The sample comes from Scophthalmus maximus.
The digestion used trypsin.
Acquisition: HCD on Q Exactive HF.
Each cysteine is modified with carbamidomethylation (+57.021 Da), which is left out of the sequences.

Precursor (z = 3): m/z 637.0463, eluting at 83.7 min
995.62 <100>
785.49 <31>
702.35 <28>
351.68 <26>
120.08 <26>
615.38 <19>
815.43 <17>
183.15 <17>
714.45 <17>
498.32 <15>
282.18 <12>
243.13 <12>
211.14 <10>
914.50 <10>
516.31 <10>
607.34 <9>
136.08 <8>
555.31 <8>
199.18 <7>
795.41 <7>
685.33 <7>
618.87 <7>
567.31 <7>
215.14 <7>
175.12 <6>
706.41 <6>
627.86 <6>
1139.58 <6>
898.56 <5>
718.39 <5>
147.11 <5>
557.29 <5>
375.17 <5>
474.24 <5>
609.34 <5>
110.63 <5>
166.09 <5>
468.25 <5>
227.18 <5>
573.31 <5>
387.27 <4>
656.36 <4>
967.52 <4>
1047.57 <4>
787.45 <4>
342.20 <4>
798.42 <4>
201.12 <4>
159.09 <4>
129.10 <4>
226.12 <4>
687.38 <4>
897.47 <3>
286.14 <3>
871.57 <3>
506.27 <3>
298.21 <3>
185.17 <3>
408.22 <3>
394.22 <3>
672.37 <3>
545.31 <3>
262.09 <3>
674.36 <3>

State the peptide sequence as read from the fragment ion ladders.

Precursor m/z 637.0463, charge 3+, neutral mass 1908.117 Da.

y ladder from the C-terminus, baseline water + proton = 19.018:
y1 175.12: +156.10 = R
y3 387.27: +212.15 = a gap (could be L/I + V, in either order)
y4 516.31: +129.04 = E
y5 615.38: +99.07 = V
y6 714.45: +99.07 = V
y7 785.49: +71.04 = A
y8 898.56: +113.07 = L/I
y9 995.62: +97.06 = P
Gap from the last y ion to MH+: 913.50 = a gap, not read here

Reading from the N-terminal end, the b series starts at a proton (1.007):
b2 243.13: +242.12 = a gap (could be E + L/I, or K + N, in either order)
b3 342.20: +99.07 = V
b5 555.31: +213.11 = a gap (could be G + R, or N + V, in either order)
b6 702.35: +147.04 = M(+15.99)
b7 815.43: +113.08 = L/I
b8 914.50: +99.07 = V

Combined: [242.12]V[213.11]M[+15.9949]LVPLAVVE[212.15]R. These steps give only the mass of each gap. L stands for leucine or isoleucine, which have the same mass.

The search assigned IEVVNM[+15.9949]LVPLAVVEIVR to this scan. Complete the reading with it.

- IE: calculated 242.127, observed 242.12
- VN: calculated 213.111, observed 213.11
- IV: calculated 212.152, observed 212.15
Peptide mass: 1908.112 Da (calculated).

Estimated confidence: 99%
Fragment ions:
175.12  y1
183.15  int PL-CO
211.14  int PL
215.14  a2
243.13  b2
262.09  int NM[+15.9949]
282.18  int PLA
342.20  b3
375.17  int NM[+15.9949]L
387.27  y3
474.24  int VNM[+15.9949]L
498.32  y9++
516.31  y4
555.31  b5
615.38  y5
685.33  b6-NH3
702.35  b6
714.45  y6
785.49  y7
815.43  b7
897.47  b8-NH3
898.56  y8
914.50  b8
995.62  y9
Likely co-fragmented peptide: LSAGEVVIGDGGFVFALEK (3+, m/z 636.68): y1 147.11, b2 201.12, b6 557.29, y5 607.34, b7 656.36, y6 706.41, y9 967.52, y11 1139.58